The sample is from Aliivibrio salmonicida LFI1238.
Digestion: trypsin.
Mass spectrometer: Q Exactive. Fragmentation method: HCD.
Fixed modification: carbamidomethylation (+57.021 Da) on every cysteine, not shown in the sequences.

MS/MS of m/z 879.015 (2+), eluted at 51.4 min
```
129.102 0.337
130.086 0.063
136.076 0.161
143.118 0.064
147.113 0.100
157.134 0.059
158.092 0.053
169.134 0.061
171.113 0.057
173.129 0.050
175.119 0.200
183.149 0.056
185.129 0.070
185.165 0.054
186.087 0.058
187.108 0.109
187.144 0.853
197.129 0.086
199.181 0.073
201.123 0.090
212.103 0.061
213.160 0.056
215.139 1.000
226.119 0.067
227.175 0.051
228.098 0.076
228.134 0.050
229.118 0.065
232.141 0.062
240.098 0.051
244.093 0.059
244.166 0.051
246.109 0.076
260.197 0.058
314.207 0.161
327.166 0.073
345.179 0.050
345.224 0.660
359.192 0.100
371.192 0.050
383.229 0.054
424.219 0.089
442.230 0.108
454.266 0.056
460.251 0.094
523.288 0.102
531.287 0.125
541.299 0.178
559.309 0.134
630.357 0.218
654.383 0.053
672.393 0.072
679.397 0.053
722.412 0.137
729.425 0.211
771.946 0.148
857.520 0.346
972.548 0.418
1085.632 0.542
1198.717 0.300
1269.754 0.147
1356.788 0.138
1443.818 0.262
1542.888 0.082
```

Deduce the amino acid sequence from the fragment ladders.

Precursor record: m/z 879.015 | charge 2+ | neutral mass 1756.015 Da.

Stepping through the y ions from the C-terminus, beginning from water plus a proton (19.018):
y1 175.119: +156.101 = R
y2 232.141: +57.022 = G
y3 345.224: +113.083 = L/I
y4 460.251: +115.027 = D
y5 531.287: +71.036 = A
y6 630.357: +99.070 = V
y7 729.425: +99.068 = V
y8 857.520: +128.095 = K
y9 972.548: +115.028 = D
y10 1085.632: +113.084 = L/I
y11 1198.717: +113.085 = L/I
y12 1269.754: +71.037 = A
y13 1356.788: +87.034 = S
y14 1443.818: +87.030 = S
y15 1542.888: +99.070 = V
From the last y ion to the whole peptide (MH+): 214.13 = possibly L/I + T

With a proton (1.007) as the starting point, the b ladder from the N-terminus reads:
b2 215.139: +214.132 = possibly L/I + T
b3 314.207: +99.068 = V
b ion 559.309: +245.102 = possibly M + N
b ion 672.393: +113.084 = L/I

Together the steps give {214.132}VSSALLDKVVADLGR, with each open stretch written as its mass. Read L as L or I.

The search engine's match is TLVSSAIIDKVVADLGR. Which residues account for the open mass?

214.132 = TL (calculated 214.132)
Its calculated mass is 1756.009 Da, and the precursor gives 1756.015.

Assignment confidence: 0.99
Ions assigned: 175.119: y1, 232.141: y2, 345.224: y3, 460.251: y4, 531.287: y5, 630.357: y6, 729.425: y7, 857.520: y8, 972.548: y9, 1085.632: y10, 1198.717: y11, 1269.754: y12, 1356.788: y13, 1443.818: y14, 722.412: y14^2+, 1542.888: y15, 771.946: y15^2+, 215.139: b2, 314.207: b3, 559.309: b6, 672.393: b7, 158.092: y1-NH3, 197.129: b2-H2O, 383.229: b4-H2O, 541.299: b6-H2O, 654.383: b7-H2O, 187.144: a2, 143.118: internal-VA-CO, 157.134: internal-AI-CO, 171.113: internal-VA, 185.129: internal-AI, 185.165: internal-LV-CO, 187.108: internal-VS, 199.181: internal-II-CO, 201.123: internal-ID-CO, 213.160: internal-LV, 227.175: internal-II, 228.098: internal-SSA-H2O, 229.118: internal-ID, 246.109: internal-SSA, 345.179: internal-VSSA, 359.192: internal-SSAI